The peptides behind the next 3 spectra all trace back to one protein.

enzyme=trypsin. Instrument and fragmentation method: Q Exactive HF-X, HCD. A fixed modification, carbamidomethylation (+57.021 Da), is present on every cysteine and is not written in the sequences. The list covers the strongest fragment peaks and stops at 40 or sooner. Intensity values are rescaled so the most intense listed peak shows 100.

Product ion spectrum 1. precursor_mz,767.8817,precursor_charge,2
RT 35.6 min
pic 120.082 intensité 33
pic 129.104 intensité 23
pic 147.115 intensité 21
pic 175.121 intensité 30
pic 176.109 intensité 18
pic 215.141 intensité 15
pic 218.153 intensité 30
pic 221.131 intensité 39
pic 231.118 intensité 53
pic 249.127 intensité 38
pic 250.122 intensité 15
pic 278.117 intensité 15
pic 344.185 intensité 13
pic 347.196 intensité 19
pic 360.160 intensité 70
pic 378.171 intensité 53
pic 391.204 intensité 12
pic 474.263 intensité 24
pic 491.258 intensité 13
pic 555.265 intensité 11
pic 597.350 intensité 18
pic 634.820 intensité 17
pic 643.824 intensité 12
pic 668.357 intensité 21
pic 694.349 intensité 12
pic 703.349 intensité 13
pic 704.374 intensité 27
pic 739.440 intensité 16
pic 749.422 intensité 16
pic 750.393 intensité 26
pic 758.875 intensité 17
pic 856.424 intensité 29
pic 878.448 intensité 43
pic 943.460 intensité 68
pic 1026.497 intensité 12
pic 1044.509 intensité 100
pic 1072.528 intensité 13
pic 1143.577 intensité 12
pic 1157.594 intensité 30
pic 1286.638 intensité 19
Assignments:
y10 1044.509
b3-H2O 360.160
y9 943.460
b2-H2O 231.118
b3 378.171
a2 221.131
b2 249.127
imm. F 120.082
y11 1157.594
y2 218.153
y8 856.424
y1-H2O 129.104
y1 147.115
y12 1286.638
y3 347.196
y12-H2O^2+ 634.820
precursor-H2O^2+ 758.875
internal LT 215.141
internal TEL 344.185
b4 491.258
y12^2+ 643.824
y13^2+ 694.349
y10-H2O 1026.497
Top hit: FTELTSSGDHIEAK
Confidence in the match: 99%

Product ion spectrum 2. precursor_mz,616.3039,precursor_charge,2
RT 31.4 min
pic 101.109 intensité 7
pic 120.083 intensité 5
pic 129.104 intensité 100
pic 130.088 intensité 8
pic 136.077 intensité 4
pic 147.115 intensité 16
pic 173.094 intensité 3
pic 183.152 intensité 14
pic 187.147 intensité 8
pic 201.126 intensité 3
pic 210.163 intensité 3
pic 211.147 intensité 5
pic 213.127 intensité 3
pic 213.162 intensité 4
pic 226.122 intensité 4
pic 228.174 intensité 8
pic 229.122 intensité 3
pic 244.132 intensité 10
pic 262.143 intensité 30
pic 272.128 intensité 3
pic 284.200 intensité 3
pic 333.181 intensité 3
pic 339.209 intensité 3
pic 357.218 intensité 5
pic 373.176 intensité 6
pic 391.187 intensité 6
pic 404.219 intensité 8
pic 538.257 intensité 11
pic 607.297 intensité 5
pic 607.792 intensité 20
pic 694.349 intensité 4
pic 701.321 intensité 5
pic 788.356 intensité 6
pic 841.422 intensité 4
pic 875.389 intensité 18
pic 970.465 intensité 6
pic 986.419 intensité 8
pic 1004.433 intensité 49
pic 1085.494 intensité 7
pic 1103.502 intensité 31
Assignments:
y1-H2O 129.104
y8 1004.433
y9 1103.502
y2 262.143
precursor-NH3^2+ 607.792
y7 875.389
y1 147.115
y4 538.257
y2-H2O 244.132
y8-H2O 986.419
y1-NH3 130.088
b2 228.174
b9 1085.494
a1 101.109
y6 788.356
y3 391.187
b8 970.465
y3-H2O 373.176
b2-NH3 211.147
b3 357.218
y5 701.321
precursor-H2O^2+ 607.297
imm. F 120.083
imm. Y 136.077
b7 841.422
b6 694.349
b2-H2O 210.163
b3-H2O 339.209
internal VE-CO 201.126
internal VE 229.122
Top hit: KVESSYFEDK
Confidence in the match: 99%

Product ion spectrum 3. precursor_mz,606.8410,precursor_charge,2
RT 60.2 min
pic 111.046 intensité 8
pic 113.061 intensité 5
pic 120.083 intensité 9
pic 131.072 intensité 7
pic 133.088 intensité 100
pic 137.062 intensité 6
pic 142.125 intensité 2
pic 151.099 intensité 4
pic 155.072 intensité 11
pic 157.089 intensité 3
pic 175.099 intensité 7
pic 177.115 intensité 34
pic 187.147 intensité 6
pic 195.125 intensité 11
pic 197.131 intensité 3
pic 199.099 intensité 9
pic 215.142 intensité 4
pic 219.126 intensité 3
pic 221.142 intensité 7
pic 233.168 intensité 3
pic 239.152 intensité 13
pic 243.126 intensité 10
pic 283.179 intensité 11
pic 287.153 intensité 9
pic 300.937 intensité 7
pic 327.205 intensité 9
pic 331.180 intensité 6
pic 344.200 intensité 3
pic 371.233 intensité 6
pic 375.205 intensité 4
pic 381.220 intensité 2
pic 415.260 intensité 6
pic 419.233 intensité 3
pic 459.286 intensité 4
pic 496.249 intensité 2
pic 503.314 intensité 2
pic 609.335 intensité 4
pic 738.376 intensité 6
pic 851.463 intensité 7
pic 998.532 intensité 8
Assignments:
imm. F 120.083
y8 998.532
y7 851.463
y6 738.376
a2 187.147
b2 215.142
y5 609.335
b3-H2O 344.200
b2-H2O 197.131
y3 381.220
y4 496.249
Top hit: LTFLELDFSK
Confidence in the match: 90%

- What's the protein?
  Septation ring formation regulator EzrA (ezrA, A0AAW8RAJ8, Carnobacterium divergens).

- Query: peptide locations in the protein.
  LTFLELDFSK (175-184), FTELTSSGDHIEAK (185-198), KVESSYFEDK (558-567).

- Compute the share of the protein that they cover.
  They cover 6% of the protein, 34 of its 571 residues.